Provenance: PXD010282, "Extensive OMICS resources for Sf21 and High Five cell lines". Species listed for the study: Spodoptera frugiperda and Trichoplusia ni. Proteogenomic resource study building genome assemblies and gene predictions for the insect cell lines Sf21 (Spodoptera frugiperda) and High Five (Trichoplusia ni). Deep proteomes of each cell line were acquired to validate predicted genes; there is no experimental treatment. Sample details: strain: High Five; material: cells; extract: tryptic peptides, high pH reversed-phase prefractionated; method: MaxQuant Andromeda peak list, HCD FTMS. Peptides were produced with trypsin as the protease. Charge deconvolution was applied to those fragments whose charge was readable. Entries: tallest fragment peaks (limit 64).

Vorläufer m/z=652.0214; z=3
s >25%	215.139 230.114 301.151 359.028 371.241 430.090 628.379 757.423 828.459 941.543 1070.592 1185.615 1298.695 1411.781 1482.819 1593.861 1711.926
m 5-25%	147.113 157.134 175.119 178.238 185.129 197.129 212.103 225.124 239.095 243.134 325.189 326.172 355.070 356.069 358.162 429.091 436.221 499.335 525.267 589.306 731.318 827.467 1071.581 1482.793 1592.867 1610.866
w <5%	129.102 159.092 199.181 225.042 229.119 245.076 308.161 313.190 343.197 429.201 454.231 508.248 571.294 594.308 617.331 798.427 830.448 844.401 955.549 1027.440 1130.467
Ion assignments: y1 +R at 175.12; y3 +PV at 371.24; y4 +K at 499.34; y5 +E at 628.38; y6 +E at 757.42; y7 +A at 828.46; y8 +L at 941.54; y9 +E at 1070.59; y10 +D at 1185.62; y11 +L at 1298.70; y12 +L at 1411.78; y13 +A at 1482.82; y14 +Q at 1610.87; y15 +T at 1711.93; b2 +EL at 243.13; y14-H2O at 1592.87; y14-NH3 at 1593.86; b2-H2O at 225.12; b3-H2O at 326.17; b4-H2O at 454.23; b5-H2O at 525.27; a2 at 215.14; internal AL-CO at 157.13; internal AL at 185.13; internal PV at 197.13; internal TQ-H2O at 212.10; internal LD at 229.12; internal TQ at 230.11; internal DE at 245.08; internal TQA at 301.15; internal QAL at 313.19; internal LTQ-H2O at 325.19; internal LTQ at 343.20; internal LDE at 358.16; internal DELA at 429.20
Best hit: ELTQALLDELAEEKPVR
Confidence: secure, 99%
Modifications: none | Matched intensity: 76% | Bonds covered: 14 of 16 | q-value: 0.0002 | Protein: Protein krasavietz (LOC113501687, A0A7E5WDD5) | Taxon: Trichoplusia ni | Residues the ladder does not order: E1-L2, P15-V16